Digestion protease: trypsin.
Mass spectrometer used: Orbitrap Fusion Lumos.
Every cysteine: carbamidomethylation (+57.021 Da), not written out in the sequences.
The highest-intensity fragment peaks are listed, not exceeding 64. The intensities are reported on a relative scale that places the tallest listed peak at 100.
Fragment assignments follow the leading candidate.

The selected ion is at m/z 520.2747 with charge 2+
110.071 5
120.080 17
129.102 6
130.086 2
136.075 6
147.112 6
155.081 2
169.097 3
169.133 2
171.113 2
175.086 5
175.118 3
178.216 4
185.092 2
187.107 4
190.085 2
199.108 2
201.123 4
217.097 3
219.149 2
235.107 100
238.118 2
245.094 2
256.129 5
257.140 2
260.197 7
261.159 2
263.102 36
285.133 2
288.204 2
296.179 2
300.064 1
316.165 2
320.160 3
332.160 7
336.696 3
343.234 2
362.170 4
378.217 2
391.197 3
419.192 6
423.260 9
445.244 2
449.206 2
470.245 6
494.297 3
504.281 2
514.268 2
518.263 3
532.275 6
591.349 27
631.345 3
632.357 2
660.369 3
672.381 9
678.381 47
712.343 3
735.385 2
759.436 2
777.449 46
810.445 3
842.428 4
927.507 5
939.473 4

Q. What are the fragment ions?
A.
147.112,y1
260.197,y2
423.260,y3
494.297,y4
591.349,y5
296.179,y5++
678.381,y6
777.449,y7
263.102,b2
362.170,b3
449.206,b4
129.102,y1-H2O
130.086,y1-NH3
660.369,y6-H2O
759.436,y7-H2O
245.094,b2-H2O
235.107,a2
169.097,int. PA
185.092,int. SP
187.107,int. VS
238.118,int. SPA-H2O
256.129,int. SPA
332.160,int. PAY
419.192,int. SPAY
445.244,int. PAYL
120.080,Imm-F
136.075,Imm-Y

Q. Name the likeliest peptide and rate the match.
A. DFVSPAYLK (almost certain, 99%)

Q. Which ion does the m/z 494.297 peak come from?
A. The peak at m/z 494.297 belongs to y4, i.e. the last 4 residues (AYLK), charge 1+.

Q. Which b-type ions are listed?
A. b2, b3 and b4.